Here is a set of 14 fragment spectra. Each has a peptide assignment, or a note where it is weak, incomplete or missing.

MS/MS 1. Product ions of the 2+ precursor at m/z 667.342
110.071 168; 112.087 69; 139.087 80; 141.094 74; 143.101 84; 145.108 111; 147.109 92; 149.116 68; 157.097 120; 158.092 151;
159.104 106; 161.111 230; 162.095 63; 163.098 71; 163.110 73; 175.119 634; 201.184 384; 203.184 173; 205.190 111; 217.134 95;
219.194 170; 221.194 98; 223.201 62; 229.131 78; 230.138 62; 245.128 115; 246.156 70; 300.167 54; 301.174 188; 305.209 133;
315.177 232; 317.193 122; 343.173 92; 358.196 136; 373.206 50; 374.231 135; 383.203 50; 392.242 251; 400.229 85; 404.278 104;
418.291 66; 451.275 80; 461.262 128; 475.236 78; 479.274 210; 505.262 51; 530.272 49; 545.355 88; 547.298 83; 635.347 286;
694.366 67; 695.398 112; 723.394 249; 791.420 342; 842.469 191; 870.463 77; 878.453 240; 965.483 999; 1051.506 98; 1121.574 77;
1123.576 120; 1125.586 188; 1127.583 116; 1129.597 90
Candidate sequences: {"[iTRAQ8plex]-SSPFFM[Oxidation]AAR": "90%"}
Labelled peaks: imm. R-NH3 = 112.087 | y1-NH3 = 158.092 | y1 = 175.119 | y2-NH3 = 229.131 | y2 = 246.156 | y3-NH3 = 300.167 | intact tag = 305.209 | y3 = 317.193 | b1 = 392.242 | y4-CH4SO = 400.229 | a2 = 451.275 | b2-H2O = 461.262 | b2 = 479.274 | y5-CH4SO = 547.298 | precursor-CH4SO^2 = 635.347 | y6-CH4SO = 694.366 | a4 = 695.398 | b4 = 723.394 | y7-CH4SO = 791.420 | a5 = 842.469 | b5 = 870.463 | y8-CH4SO = 878.453

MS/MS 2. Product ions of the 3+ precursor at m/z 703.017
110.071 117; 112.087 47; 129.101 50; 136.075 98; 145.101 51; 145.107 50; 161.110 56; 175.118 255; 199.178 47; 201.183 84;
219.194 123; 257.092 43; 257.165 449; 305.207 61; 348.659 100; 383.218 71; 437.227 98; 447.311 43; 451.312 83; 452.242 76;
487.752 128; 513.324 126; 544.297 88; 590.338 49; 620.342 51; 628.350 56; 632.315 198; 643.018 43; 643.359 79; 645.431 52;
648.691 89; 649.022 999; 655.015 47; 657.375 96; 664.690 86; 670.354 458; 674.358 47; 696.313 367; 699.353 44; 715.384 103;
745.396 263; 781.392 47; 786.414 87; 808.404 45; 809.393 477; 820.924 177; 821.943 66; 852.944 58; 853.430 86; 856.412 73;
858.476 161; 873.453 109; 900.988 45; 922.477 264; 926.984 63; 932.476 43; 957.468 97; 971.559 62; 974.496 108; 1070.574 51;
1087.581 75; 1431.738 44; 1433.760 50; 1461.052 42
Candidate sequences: {"[iTRAQ8plex]-M[Oxidation]EDLILTSASDIS[Phospho]RR": "90%"}
Labelled peaks: imm. R-NH3 = 112.087 | y1 = 175.118 | y4-H3PO4^2 = 257.165 | intact tag = 305.207 | y8-H3PO4^2 = 437.227 | b1 = 452.242 | y9-H3PO4^2 = 487.752 | y4-H3PO4 = 513.324 | y10-H3PO4^2 = 544.297 | y5-H3PO4 = 628.350 | b3-CH4SO = 632.315 | y12-H3PO4^2 = 657.375 | precursor-H3PO4^3 = 670.354 | b3 = 696.313 | y6-H3PO4 = 715.384 | b4-CH4SO = 745.396 | y7-H3PO4 = 786.414 | b4 = 809.393 | b5-CH4SO = 858.476 | y8-H3PO4 = 873.453 | b5 = 922.477 | b6-CH4SO = 971.559 | y9-H3PO4 = 974.496 | y10-H3PO4 = 1087.581

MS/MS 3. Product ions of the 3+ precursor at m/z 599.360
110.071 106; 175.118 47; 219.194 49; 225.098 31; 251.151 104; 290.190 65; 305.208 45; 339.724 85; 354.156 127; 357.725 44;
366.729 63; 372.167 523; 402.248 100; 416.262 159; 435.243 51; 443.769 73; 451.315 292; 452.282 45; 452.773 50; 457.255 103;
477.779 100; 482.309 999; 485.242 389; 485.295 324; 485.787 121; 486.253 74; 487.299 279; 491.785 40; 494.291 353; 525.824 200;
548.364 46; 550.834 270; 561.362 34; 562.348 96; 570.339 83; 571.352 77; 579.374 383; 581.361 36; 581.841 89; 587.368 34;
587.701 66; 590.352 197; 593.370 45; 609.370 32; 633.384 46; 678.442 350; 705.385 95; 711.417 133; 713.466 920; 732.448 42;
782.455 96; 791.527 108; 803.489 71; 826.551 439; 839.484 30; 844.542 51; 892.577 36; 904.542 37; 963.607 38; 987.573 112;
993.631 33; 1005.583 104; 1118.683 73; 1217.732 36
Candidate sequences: no reliable match

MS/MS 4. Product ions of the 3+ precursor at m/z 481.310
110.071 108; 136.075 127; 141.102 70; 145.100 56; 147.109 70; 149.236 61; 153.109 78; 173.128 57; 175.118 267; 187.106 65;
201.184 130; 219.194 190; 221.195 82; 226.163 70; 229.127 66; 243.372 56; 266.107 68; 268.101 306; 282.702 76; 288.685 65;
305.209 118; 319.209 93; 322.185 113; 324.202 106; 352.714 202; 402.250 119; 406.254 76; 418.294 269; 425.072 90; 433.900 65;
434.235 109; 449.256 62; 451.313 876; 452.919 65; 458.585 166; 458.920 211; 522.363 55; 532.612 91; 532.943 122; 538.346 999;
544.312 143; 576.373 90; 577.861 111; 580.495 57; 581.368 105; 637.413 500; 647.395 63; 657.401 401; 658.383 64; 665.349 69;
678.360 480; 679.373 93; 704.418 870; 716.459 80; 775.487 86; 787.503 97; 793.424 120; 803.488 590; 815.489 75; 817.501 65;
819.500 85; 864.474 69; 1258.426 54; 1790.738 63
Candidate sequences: no confident match

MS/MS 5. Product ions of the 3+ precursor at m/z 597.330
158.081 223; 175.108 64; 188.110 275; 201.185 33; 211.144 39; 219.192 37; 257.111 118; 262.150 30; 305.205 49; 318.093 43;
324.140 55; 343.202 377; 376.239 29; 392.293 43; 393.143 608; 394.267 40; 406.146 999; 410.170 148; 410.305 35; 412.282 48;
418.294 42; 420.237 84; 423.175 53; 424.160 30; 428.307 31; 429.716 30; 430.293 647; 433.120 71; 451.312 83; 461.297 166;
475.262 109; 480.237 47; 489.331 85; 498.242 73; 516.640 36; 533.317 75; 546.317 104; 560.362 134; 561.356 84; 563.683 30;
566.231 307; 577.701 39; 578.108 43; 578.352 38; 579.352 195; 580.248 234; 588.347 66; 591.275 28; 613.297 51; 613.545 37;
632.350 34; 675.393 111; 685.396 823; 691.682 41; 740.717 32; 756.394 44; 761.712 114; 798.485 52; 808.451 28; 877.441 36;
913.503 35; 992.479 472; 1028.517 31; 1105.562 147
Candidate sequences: no reliable match

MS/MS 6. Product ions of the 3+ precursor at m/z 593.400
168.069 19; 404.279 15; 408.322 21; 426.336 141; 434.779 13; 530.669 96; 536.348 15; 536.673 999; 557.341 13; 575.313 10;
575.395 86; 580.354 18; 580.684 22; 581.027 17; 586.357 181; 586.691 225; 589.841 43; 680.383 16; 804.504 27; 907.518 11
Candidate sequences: no peptide assigned

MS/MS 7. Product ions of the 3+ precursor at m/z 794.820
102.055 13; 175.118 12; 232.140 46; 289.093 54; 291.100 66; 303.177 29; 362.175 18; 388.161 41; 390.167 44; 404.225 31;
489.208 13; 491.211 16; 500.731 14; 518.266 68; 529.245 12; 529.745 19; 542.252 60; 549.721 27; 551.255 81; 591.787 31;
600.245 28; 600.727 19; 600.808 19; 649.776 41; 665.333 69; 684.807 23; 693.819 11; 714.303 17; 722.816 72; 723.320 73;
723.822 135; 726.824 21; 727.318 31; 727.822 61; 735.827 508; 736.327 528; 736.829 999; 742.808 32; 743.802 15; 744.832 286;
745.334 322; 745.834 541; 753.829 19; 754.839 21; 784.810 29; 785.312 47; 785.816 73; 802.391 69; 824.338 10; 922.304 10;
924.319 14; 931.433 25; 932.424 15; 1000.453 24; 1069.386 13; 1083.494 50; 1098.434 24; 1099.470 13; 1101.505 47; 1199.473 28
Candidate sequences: no reliable match

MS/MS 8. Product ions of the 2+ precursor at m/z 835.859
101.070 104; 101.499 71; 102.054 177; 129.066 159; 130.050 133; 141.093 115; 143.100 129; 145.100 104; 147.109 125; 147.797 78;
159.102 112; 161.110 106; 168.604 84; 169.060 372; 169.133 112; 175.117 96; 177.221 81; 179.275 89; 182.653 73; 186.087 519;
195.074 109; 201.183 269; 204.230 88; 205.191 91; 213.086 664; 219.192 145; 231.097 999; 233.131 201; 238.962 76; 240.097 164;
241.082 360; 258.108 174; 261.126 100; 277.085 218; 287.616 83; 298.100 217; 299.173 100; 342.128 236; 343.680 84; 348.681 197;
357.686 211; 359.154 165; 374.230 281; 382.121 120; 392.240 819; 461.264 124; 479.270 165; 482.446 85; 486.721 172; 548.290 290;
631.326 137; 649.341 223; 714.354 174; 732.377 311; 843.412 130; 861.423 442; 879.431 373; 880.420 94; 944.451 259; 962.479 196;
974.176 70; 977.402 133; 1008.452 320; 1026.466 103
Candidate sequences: none found

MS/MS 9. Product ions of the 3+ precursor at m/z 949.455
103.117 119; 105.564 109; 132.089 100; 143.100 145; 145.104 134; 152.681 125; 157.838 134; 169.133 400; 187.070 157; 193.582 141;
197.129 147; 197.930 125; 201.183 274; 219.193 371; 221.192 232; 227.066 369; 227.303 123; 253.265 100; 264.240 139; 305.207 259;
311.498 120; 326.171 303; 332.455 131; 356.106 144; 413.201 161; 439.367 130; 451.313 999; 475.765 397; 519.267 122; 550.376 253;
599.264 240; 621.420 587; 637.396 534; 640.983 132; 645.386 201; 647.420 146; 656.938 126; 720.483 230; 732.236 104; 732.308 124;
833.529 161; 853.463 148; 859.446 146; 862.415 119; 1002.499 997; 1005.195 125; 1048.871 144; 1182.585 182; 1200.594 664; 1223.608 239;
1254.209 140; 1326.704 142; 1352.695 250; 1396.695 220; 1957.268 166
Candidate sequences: {"[Acetyl]-S[Phospho]DIDDK[iTRAQ8plex]PTPVESGEPSEWK[iTRAQ8plex]": "95%"}
Labelled peaks: b2-H3PO4 = 227.066 | intact tag = 305.207 | int(PVES) = 413.201 | y1 = 451.313 | y5^2 = 475.765 | b7^2 = 599.264 | y2 = 637.396 | y4 = 853.463 | b6-H3PO4 = 1002.499 | b8-H3PO4 = 1200.594 | y8 = 1223.608

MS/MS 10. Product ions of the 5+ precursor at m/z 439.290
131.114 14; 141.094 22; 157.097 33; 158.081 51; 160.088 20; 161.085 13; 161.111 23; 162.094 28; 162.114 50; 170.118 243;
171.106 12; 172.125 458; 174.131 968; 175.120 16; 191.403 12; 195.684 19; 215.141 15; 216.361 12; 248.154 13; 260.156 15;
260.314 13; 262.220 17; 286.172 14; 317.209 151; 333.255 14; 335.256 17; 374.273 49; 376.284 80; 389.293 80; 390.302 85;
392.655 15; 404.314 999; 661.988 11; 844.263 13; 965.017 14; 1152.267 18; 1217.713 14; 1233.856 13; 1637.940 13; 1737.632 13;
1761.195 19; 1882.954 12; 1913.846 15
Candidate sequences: no peptide assigned

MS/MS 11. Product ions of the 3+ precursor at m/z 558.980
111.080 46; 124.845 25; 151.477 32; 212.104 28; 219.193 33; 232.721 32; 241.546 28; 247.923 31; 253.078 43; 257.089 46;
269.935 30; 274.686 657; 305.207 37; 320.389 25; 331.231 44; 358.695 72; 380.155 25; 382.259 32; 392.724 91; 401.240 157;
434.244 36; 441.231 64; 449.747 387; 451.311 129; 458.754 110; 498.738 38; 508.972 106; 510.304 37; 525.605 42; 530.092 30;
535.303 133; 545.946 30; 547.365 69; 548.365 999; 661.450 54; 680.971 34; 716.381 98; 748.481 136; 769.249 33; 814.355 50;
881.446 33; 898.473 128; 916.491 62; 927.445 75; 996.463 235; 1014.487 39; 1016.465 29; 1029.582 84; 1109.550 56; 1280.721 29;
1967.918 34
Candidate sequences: {"[iTRAQ8plex]-IGQT[Phospho]ETLPK[iTRAQ8plex]": "35%", "other": "65%"}
Labelled peaks: y2^2 = 274.686 | y3^2 = 331.231 | int(ETLP) = 441.231 | y1 = 451.311 | y2 = 548.365 | y3 = 661.450 | b6-H3PO4 = 916.491 | b6-H2O = 996.463 | b6 = 1014.487 | b7-H3PO4 = 1029.582 | b7-H2O = 1109.550

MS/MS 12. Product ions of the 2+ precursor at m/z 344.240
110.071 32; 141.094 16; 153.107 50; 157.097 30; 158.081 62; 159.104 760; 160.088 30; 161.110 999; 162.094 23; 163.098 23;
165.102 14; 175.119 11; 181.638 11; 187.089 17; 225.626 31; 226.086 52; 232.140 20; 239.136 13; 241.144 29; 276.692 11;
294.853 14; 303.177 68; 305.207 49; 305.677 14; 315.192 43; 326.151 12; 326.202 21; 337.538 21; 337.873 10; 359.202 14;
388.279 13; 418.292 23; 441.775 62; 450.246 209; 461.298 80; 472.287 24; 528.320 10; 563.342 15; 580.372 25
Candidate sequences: no confident match

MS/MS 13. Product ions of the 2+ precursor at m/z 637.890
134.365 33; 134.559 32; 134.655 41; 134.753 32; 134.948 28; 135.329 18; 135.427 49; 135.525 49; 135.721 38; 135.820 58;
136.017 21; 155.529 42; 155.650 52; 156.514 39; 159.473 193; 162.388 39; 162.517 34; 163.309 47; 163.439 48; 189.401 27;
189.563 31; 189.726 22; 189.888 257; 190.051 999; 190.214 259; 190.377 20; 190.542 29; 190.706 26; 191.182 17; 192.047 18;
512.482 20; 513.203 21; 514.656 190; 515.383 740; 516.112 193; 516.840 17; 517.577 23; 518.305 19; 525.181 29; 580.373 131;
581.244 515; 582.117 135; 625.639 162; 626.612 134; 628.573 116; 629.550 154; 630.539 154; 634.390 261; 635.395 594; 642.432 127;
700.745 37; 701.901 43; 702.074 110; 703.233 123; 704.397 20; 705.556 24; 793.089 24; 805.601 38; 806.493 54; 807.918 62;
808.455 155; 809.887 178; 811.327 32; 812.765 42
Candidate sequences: none found

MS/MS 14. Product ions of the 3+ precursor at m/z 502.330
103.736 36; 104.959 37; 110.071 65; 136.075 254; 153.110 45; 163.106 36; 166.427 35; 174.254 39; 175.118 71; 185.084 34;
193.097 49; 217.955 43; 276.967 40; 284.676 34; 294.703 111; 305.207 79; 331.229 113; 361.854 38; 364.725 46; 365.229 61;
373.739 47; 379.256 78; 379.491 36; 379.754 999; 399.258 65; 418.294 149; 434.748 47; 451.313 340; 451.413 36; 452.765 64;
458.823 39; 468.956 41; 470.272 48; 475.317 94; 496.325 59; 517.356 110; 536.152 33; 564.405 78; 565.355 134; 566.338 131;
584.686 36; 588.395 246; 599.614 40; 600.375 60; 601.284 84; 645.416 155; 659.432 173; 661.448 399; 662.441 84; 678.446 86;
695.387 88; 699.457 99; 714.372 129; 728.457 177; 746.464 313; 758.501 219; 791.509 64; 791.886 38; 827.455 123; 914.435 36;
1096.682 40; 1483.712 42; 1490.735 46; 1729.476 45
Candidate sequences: {"[iTRAQ8plex]-AVIAPANIK[iTRAQ8plex]": "90%"}
Labelled peaks: intact tag = 305.207 | y1 = 451.313 | b2 = 475.317 | precursor-H2O^3 = 496.325 | y2 = 564.405 | y8^2 = 565.355 | b3 = 588.395 | b4 = 659.432 | y3 = 678.446

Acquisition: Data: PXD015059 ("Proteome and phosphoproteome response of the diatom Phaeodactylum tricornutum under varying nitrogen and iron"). Organism(s): Phaeodactylum tricornutum. Digestion of the proteins employed trypsin. What were the spectra measured on? LTQ Orbitrap Velos.